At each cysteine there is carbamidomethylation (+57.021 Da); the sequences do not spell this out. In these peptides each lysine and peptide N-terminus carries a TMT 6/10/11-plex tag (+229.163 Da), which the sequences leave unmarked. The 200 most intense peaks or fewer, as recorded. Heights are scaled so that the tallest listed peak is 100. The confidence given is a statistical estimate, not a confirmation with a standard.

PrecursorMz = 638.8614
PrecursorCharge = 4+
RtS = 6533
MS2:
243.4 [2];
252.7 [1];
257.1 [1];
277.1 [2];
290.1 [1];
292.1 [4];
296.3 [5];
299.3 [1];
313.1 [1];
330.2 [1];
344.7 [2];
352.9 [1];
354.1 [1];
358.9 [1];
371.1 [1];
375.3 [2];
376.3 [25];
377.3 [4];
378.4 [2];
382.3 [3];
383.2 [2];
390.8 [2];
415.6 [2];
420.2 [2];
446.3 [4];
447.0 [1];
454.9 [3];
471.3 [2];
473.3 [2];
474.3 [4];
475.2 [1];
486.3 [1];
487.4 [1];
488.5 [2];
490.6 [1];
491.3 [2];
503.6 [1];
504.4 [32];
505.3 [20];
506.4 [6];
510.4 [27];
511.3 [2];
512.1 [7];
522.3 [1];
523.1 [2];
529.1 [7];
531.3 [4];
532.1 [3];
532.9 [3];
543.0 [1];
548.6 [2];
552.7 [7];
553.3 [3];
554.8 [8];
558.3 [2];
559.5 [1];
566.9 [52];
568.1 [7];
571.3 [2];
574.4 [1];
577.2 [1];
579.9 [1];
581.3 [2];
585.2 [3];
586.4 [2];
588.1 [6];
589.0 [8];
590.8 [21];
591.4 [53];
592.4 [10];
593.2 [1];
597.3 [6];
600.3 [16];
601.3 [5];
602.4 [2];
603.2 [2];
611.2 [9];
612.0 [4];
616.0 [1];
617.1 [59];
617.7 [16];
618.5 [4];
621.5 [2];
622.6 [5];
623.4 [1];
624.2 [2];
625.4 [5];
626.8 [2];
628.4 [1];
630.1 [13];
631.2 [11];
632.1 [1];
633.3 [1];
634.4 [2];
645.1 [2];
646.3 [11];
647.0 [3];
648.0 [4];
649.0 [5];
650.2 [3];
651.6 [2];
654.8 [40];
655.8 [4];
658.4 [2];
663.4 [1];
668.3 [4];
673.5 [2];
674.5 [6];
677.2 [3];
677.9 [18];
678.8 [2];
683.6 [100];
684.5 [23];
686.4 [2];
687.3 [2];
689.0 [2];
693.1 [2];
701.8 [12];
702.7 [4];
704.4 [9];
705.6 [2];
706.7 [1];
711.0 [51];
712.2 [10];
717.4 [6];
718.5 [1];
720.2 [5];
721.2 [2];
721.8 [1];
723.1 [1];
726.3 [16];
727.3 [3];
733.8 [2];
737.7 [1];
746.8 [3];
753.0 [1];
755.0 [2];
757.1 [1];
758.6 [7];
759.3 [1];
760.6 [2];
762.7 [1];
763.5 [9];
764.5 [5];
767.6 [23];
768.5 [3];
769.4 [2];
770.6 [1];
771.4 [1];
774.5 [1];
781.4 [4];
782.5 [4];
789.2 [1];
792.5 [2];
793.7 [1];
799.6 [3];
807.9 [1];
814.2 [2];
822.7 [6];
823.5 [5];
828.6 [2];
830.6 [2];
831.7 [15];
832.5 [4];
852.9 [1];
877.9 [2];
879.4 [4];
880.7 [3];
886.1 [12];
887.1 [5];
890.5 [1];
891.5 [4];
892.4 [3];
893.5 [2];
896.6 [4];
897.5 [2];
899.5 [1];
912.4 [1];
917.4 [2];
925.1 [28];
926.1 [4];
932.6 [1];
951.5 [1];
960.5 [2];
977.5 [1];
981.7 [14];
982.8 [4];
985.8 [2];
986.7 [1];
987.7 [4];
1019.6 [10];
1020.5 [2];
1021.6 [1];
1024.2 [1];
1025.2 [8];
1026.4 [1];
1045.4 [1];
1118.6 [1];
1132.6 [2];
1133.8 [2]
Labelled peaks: 376.3 [y1 +K], 504.4 [y2 +Q], 591.4 [y3 +S], 704.4 [y4 +L], 589.0 [y6^2 +DK], 646.3 [y7^2 +D], 711.0 [y8^2 +E], 767.6 [y9^2 +L], 831.7 [y10^2 +Q], 471.3 [b2 +QL], 600.3 [b3 +E], 763.5 [b4 +Y], 891.5 [b5 +Q], 1019.6 [b6 +Q], 510.4 [b6^2], 566.9 [b7^2 +L], 925.1 [b11^2], 981.7 [b12^2 +L], 377.3 [y1 isotope], 592.4 [y3 isotope], 601.3 [b3 isotope], 705.6 [y4 isotope], 764.5 [b4 isotope], 892.4 [b5 isotope], 1020.5 [b6 isotope]
Proposed peptide: QLEYQQLEDDKLSQK 99%
Formula: C104[13C]12H189N24[15N]3O36
Calculated mass: 2551.4102 Da
Precursor error: +2.5 ppm
Backbone bonds with an ion: 12 of 14
Organism: Homo sapiens
Residues whose order the peaks leave open: Q1-L2, D10-K11

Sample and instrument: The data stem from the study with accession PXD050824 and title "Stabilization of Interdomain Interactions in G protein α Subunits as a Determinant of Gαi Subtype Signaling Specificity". This sample is of Homo sapiens origin. Protease used: trypsin. Fragmentation was carried out by CID, with Orbitrap Fusion as the instrument. The fragment scans are low resolution (about ±0.5 m/z).